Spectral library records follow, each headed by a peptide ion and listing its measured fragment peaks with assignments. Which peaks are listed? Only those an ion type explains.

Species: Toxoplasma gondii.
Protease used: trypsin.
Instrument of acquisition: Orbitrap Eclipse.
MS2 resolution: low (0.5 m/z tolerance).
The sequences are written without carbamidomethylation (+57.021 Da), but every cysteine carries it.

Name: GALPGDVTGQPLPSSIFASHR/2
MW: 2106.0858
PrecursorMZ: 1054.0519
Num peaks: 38
175.2 7 y1
242.2 4 b3
312.2 5 y2
399.3 5 y3
452.2 7 y4-18
470.3 14 y4
493.3 4 b6-18
582.4 5 a7
610.3 5 b7
617.4 9 y5
661.5 6 y12-18^2+
711.4 3 b8
730.4 3 y6
768.5 3 b9
817.5 6 y7
896.5 6 b10
904.6 3 y8
924.9 8 y18-18^2+
933.8 38 y18^2+
990.4 8 y19^2+
1001.6 46 y9
1002.6 15 y9 isotope
1078.6 3 a12
1106.7 4 b12
1114.7 4 y10
1194.7 4 y11-17
1211.8 100 y11
1212.8 42 y11 isotope
1322.8 4 y12-17
1339.9 7 y12
1340.8 3 y12 isotope
1396.9 18 y13
1397.9 10 y13 isotope
1497.9 21 y14
1498.9 9 y14 isotope
1597.0 5 y15
1866.1 5 y18
1867.2 4 y18 isotope
Assignment confidence: 0.99

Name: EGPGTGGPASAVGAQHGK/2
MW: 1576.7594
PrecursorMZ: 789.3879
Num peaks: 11
129.1 37 y1-18
313.2 23 a4
341.3 49 y3 or b4
424.2 26 b5-18
442.2 26 b5
463.4 38 y10^2+
597.4 32 y6
696.5 100 y7
767.6 28 y8
1022.7 46 y11
1023.6 27 y11 isotope
Assignment confidence: 0.99

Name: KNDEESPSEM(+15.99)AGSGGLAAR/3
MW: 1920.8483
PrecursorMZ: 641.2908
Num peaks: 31
175.1 13 y1
316.3 8 y7^2+
317.2 16 y3
430.3 7 y4
487.4 24 y5
488.3 8 y5 isotope
499.9 21 b9-18^2+
544.4 49 y6
545.4 16 y6 isotope
573.4 27 b10-18^2+
582.6 11 b10^2+
609.0 25 b11-18^2+
616.3 12 b5
618.0 9 b11^2+
631.5 50 y7
635.4 10 parent-18^3+
670.4 9 y8-18
685.3 19 b6-18
688.5 100 y8
689.5 31 y8 isotope
703.4 45 b6
704.4 13 b6 isotope
759.5 64 y9
760.5 26 y9 isotope
869.4 13 b8-18
887.4 15 b8
888.6 10 b8 isotope
906.5 12 y10
998.5 11 b9-18
1016.5 39 b9
1017.6 23 b9 isotope
Assignment confidence: 0.99

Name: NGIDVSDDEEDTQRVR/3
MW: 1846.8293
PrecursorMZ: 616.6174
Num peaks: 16
172.1 18 b2
175.2 11 y1
285.2 12 b3
330.3 10 y5^2+
387.8 6 y6^2+
450.7 11 y11^3+
516.7 9 y8^2+
574.5 16 y9^2+
610.7 6 parent-18^3+
632.0 9 y10^2+
659.5 6 y5
675.6 51 y11^2+
725.1 31 y12^2+
782.7 100 y13^2+
839.4 12 y14^2+
867.7 8 y15^2+
Assignment confidence: 0.99

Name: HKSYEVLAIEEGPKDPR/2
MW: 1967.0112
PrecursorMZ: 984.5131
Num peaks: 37
175.2 9 y1
248.2 6 b2-18
254.2 2 y2-18
255.2 4 y2-17
266.2 12 b2
272.2 100 y2
353.2 3 b3
612.4 2 y5
645.3 4 b5
669.5 7 y6
670.5 2 y6 isotope
726.5 3 b6-18
744.4 4 b6
745.5 3 b6 isotope
798.5 3 y7
839.6 3 b7-18
840.5 3 b7-17
857.5 5 b7
858.5 3 b7 isotope
927.6 5 y8
928.6 6 b8
929.6 3 b8 isotope
1040.7 3 y9
1041.7 6 b9
1042.7 3 b9 isotope
1111.7 5 y10
1112.7 3 y10 isotope
1170.7 3 b10
1224.8 5 y11
1225.8 3 y11 isotope
1299.7 3 b11
1453.9 2 b13
1679.0 2 b15-18
1697.0 12 b15
1698.0 15 b15 isotope
1703.1 6 y15
1704.0 7 y15 isotope
Assignment confidence: 0.98